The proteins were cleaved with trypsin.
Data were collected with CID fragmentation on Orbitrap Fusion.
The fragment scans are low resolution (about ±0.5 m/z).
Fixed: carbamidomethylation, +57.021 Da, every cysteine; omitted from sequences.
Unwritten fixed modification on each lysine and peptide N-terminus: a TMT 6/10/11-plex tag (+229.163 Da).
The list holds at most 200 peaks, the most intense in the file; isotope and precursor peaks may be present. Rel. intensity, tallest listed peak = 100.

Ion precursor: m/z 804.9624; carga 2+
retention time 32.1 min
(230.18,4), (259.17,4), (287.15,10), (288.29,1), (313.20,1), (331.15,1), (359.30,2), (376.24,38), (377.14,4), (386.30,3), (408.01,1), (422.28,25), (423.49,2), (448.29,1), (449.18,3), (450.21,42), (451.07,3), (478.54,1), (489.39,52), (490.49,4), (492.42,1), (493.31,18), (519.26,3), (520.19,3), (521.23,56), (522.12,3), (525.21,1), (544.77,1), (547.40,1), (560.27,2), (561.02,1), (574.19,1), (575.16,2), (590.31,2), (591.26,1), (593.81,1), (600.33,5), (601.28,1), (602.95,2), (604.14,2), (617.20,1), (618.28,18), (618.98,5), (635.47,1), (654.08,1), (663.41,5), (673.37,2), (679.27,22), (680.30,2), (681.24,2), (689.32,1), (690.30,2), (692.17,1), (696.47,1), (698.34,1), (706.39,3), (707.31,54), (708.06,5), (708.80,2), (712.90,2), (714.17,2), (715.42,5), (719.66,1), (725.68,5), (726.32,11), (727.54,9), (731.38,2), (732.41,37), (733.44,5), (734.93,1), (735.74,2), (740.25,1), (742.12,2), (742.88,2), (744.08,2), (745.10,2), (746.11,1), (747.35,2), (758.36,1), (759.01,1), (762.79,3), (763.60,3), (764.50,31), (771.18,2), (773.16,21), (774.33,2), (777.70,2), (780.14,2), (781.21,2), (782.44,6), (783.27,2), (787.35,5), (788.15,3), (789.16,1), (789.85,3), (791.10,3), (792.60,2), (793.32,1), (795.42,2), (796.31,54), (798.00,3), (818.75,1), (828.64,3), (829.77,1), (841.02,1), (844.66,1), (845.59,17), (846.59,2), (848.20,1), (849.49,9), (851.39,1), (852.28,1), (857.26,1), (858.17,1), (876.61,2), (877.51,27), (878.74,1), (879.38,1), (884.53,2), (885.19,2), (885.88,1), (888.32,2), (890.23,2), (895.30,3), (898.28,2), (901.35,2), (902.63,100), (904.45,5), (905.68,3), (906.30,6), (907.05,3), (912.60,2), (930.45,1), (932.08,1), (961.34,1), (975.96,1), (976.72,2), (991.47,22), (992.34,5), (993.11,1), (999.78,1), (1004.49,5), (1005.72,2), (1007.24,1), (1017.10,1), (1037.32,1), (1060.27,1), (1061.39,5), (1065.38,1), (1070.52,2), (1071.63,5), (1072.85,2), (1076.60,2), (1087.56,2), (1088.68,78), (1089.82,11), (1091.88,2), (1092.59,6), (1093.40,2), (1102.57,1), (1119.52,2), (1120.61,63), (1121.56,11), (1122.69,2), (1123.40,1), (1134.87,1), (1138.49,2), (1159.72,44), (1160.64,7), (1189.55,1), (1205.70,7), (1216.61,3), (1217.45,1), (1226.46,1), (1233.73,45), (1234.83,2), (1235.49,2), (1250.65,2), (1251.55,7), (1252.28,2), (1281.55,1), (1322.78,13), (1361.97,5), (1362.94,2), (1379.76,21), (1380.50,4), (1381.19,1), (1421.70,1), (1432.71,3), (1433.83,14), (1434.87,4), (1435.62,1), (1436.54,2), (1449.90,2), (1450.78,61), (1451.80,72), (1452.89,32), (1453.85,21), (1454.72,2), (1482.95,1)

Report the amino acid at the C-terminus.
K, lysine.

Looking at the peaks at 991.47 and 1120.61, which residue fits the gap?
That is a gap of 129.14, so it matches glutamate (E) (residue mass 129.04).

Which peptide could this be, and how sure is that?
GYAWGLNELK [0.99]

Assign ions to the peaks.
y6	902.63
y7	1088.68
b8	1120.61
b3	521.23
b4	707.31
prec-18(2+)	796.31
y2	489.39
b9	1233.73
y8	1159.72
b2	450.21
y1	376.24
y4	732.41
b5	764.50
b6	877.51
a2	422.28
a4	679.27
b7	991.47
y3	618.28
a3	493.31
y5	845.59
y9	1322.78
y7+i	1089.82
b8+i	1121.56
b1	287.15
a6	849.49
y8+i	1160.64
y7-17	1071.63
b7+i	992.34
y4-17	715.42
y3-18	600.33
y4+i	733.44
y1+i	377.14
a1	259.17
y2+i	490.49
b3+i	522.12
b2+i	451.07
b9-17	1216.61
b9+i	1234.83
y6-18	884.53
y5+i	846.59
b9-17+i	1217.45
y3-18+i	601.28

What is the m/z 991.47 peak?
m/z 991.47, ion b7, the first 7 residues (GYAWGLN), charge 1+.